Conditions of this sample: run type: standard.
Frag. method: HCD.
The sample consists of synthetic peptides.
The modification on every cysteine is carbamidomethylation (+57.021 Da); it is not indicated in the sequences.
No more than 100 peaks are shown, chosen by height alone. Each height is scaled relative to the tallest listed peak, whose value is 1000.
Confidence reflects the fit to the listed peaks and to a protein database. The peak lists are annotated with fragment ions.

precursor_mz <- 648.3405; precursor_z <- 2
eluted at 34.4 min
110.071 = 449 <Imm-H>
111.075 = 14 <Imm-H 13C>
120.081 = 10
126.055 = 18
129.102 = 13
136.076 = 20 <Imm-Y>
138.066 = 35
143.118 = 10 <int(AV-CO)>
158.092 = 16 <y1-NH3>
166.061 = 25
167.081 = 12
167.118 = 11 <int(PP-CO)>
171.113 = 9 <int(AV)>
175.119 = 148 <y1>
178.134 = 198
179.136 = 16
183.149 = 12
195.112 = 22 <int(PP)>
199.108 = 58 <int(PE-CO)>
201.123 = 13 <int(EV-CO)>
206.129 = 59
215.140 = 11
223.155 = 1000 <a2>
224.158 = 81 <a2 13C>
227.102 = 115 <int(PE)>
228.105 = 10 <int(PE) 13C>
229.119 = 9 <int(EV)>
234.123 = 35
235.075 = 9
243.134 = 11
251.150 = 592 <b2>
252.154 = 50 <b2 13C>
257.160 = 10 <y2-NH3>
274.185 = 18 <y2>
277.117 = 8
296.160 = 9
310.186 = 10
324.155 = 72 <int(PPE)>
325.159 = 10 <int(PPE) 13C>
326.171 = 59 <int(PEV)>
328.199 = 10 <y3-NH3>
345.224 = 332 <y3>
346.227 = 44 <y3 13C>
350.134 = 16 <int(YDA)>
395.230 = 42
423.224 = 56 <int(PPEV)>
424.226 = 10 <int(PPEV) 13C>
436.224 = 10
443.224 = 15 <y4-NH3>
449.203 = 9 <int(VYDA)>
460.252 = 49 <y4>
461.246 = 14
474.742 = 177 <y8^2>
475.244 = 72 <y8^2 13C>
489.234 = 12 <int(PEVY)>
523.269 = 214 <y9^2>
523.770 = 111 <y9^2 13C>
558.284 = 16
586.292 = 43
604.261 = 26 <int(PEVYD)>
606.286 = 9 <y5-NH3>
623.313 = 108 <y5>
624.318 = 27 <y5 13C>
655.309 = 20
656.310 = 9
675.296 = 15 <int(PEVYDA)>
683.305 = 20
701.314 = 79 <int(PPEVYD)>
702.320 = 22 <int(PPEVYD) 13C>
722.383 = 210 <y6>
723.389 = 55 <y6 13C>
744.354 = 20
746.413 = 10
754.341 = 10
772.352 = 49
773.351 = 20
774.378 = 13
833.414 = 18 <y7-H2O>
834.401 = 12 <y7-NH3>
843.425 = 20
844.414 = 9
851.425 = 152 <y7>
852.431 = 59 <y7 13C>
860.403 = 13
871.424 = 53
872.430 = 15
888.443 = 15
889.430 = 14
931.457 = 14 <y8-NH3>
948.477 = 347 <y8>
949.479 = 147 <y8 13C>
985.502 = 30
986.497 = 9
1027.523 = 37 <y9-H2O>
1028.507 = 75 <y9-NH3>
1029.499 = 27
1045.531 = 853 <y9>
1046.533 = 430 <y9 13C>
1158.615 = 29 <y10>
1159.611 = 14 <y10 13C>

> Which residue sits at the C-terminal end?
Arginine, R.

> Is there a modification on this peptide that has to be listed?
None to report.

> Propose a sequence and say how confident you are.
#1 HLPPEVYDAVR	confident

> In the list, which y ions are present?
y1, y2, y3, y4, y5, y6, y7, y8, y9 and y10.